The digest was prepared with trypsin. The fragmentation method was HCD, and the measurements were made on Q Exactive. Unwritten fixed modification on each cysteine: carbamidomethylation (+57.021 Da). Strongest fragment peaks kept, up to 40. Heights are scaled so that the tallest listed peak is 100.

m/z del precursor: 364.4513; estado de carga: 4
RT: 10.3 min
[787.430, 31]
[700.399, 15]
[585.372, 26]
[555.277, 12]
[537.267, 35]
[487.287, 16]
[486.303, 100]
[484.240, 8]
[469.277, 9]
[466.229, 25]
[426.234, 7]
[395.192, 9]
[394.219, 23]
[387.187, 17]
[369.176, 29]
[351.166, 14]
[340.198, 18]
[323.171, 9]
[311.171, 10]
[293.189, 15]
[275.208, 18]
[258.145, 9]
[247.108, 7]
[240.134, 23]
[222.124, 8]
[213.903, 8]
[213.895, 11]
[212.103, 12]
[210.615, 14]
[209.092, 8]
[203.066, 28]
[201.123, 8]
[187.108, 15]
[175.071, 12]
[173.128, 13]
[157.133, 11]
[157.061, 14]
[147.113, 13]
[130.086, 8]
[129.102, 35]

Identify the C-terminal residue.
That is lysine (K).

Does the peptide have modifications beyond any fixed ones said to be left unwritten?
Yes. To report: deamidation on Q3.

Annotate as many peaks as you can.
y(1) (147.113), y(2) (275.208), y(4) (486.303), y(5) (585.372), y(5)(2+) (293.189), y(6) (700.399), y(7) (787.430), y(7)(2+) (394.219), b(2) (258.145), b(3) (387.187), b(4) (484.240), b(5) (555.277), y(1)-H2O (129.102), y(1)-NH3 (130.086), y(4)-NH3 (469.277), b(2)-H2O (240.134), b(3)-H2O (369.176), b(4)-H2O (466.229), b(5)-H2O (537.267), internal IS-CO (173.128), internal SD-CO (175.071), internal IS (201.123), internal SD (203.066), internal PN (212.103), internal VPN (311.171), internal PNK (340.198), internal KQ[Deamidated]PA (426.234)

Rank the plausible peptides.
#1 EKQ[Deamidated]PAISDVPNKK (prob. 99%)

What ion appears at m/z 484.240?
That's b(4) at m/z 484.240, in other words the first 4 residues (EKQP), charge 1+.

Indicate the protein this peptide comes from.
Thioesterase domain-containing protein (JBJ86_11245, A0AAN5PIP5), residues 41 to 53 (not unique: other genes encoding it, 2).

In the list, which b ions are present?
b2, b3, b4 and b5.

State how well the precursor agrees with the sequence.
A theoretical m/z of 364.4517 puts the error at -1.1 ppm.